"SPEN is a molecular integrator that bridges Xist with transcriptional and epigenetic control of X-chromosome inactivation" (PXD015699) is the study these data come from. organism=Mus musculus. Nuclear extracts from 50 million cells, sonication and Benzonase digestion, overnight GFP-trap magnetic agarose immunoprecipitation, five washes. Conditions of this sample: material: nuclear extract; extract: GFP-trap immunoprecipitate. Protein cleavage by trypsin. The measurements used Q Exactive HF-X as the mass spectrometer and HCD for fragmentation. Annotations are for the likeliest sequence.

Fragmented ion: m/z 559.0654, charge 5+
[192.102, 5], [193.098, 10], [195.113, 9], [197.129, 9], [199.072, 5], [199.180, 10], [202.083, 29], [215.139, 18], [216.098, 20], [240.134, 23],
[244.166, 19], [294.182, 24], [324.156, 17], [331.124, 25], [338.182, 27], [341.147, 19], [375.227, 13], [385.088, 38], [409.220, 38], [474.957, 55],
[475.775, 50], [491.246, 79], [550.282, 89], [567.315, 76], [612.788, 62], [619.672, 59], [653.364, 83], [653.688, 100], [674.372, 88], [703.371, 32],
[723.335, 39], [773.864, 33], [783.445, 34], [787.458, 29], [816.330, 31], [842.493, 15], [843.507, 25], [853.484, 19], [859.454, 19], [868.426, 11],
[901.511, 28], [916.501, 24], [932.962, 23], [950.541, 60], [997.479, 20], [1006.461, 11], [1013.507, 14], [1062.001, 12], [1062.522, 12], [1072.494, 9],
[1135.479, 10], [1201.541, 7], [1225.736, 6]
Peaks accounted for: y2 at 338.182, y3 at 409.220, b15^2+ at 932.962, b16^2+ at 997.479, b17^2+ at 1062.001
Best hit: KRPYNSIYETREPTEEEMEAYR
Posterior probability: 90%
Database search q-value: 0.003 | Protein's organism: Mus musculus